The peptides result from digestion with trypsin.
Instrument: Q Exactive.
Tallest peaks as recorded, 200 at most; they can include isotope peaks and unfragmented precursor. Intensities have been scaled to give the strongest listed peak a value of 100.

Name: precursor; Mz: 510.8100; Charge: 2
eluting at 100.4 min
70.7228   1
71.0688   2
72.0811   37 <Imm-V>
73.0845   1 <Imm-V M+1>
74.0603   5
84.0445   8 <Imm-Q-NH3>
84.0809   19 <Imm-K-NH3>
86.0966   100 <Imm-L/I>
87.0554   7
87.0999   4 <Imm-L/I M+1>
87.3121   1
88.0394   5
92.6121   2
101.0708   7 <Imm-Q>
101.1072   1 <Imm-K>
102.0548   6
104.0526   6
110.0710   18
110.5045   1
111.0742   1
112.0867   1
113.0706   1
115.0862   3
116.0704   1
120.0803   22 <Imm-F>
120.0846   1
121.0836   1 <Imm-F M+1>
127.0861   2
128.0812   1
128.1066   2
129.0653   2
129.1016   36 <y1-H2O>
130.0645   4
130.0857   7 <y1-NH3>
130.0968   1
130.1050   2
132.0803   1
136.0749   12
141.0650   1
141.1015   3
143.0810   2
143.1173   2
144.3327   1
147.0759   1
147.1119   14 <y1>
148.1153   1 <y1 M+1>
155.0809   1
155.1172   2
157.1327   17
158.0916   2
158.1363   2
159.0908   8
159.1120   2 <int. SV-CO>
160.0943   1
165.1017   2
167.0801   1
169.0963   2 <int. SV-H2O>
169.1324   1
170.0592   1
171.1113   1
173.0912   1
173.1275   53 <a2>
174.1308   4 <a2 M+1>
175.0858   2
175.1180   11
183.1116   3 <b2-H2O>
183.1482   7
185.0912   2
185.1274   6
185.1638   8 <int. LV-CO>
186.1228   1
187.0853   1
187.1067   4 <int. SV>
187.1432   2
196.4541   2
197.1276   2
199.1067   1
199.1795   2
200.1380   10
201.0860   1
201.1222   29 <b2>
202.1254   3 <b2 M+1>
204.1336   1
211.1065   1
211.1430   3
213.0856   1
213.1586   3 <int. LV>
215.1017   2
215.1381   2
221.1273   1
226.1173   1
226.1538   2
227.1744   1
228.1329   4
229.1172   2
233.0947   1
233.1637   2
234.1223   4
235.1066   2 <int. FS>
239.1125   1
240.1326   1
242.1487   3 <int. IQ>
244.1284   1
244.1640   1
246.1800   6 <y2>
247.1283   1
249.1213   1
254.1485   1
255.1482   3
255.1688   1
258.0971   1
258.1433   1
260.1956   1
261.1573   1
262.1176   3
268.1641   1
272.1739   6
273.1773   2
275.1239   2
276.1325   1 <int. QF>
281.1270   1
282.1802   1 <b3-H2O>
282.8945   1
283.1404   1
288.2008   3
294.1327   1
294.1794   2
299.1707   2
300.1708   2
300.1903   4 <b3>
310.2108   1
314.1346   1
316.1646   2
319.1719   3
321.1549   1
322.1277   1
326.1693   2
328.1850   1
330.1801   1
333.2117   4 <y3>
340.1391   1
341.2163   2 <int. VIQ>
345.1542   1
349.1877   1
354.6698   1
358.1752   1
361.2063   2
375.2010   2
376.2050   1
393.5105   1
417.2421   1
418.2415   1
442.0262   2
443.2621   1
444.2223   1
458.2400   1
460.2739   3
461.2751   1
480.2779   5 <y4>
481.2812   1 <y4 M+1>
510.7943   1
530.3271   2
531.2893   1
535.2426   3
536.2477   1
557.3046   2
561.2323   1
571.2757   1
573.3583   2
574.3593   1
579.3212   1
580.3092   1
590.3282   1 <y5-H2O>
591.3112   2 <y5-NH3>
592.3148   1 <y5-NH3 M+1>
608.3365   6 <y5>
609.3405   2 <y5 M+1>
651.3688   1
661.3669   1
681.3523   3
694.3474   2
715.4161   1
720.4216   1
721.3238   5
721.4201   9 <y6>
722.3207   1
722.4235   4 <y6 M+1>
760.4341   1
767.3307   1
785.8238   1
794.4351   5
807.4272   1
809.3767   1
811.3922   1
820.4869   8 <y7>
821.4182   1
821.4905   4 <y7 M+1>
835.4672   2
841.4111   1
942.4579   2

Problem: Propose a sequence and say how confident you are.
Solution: SLVIQFSVK (near certain, 99%)

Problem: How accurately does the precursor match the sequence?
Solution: Calculated m/z: 510.8080; error: +3.8 ppm.

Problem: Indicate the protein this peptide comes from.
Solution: Calreticulin (calr3b, A0A671YW03), residues 89 to 97; the same sequence is also encoded elsewhere (other genes: 1).

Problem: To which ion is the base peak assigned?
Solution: m/z: 86.0966 | Ion: Imm-L/I | Description: the immonium ion of leucine or isoleucine